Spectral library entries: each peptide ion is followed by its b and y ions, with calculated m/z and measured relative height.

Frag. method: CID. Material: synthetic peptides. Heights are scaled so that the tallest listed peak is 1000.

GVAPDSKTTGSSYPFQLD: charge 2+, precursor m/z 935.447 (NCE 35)
<peaks>
325.187 | 1 <b_4>
375.187 | 28 <y_3>
429.222 | 6 <b_9^2+>
440.214 | 11 <b_5>
501.249 | 2 <b_11^2+>
522.256 | 9 <y_4>
527.246 | 14 <b_6>
619.309 | 623 <y_5>
655.341 | 23 <b_7>
672.328 | 3 <y_12^2+>
715.844 | 13 <y_13^2+>
748.357 | 10 <b_15^2+>
756.389 | 75 <b_8>
782.372 | 148 <y_6>
812.386 | 195 <b_16^2+>
821.883 | 1000 <y_15^2+>
857.402 | 458 <y_16^2+>
857.436 | 458 <b_9>
868.928 | 413 <b_17^2+>
869.404 | 413 <y_7>
914.458 | 73 <b_10>
956.436 | 25 <y_8>
1001.490 | 94 <b_11>
1013.457 | 68 <y_9>
1088.522 | 114 <b_12>
1114.505 | 51 <y_10>
1215.553 | 59 <y_11>
1251.585 | 685 <b_13>
1343.648 | 14 <y_12>
1348.638 | 11 <b_14>
1430.680 | 43 <y_13>
1495.706 | 68 <b_15>
1545.707 | 5 <y_14>
1623.765 | 3 <b_16>
1642.760 | 38 <y_15>
1713.797 | 2 <y_16>
</peaks>

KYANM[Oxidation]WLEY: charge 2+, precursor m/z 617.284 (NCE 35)
<peaks>
182.081 | 185 <y_1>
239.126 | 6 <b_4^2+>
292.166 | 41 <b_2>
311.124 | 153 <y_2>
363.203 | 73 <b_3>
405.684 | 23 <b_6^2+>
424.208 | 56 <y_3>
462.226 | 71 <b_7^2+>
477.246 | 53 <b_4>
526.747 | 831 <b_8^2+>
610.287 | 39 <y_4>
624.281 | 22 <b_5>
757.323 | 33 <y_5>
810.360 | 172 <b_6>
871.365 | 60 <y_6>
923.444 | 783 <b_7>
942.403 | 27 <y_7>
1052.487 | 1000 <b_8>
1105.466 | 4 <y_8>
</peaks>

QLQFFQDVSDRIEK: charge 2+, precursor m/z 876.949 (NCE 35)
<peaks>
276.155 | 75 <y_2>
370.208 | 67 <b_3>
389.239 | 76 <y_3>
481.251 | 28 <y_8^2+>
517.277 | 56 <b_4>
545.280 | 716 <y_9^2+>
545.341 | 716 <y_4>
660.367 | 101 <y_5>
664.345 | 40 <b_5>
682.833 | 39 <b_11^2+>
692.349 | 155 <y_11^2+>
739.375 | 56 <b_12^2+>
747.400 | 799 <y_6>
756.378 | 440 <y_12^2+>
792.404 | 98 <b_6>
803.897 | 269 <b_13^2+>
846.468 | 1000 <y_7>
907.431 | 147 <b_7>
961.495 | 263 <y_8>
1006.499 | 100 <b_8>
1089.553 | 280 <y_9>
1093.531 | 20 <b_9>
1208.558 | 198 <b_10>
1236.622 | 347 <y_10>
1364.659 | 62 <b_11>
1383.690 | 164 <y_11>
1477.743 | 114 <b_12>
1511.749 | 119 <y_12>
1606.786 | 73 <b_13>
1624.833 | 23 <y_13>
</peaks>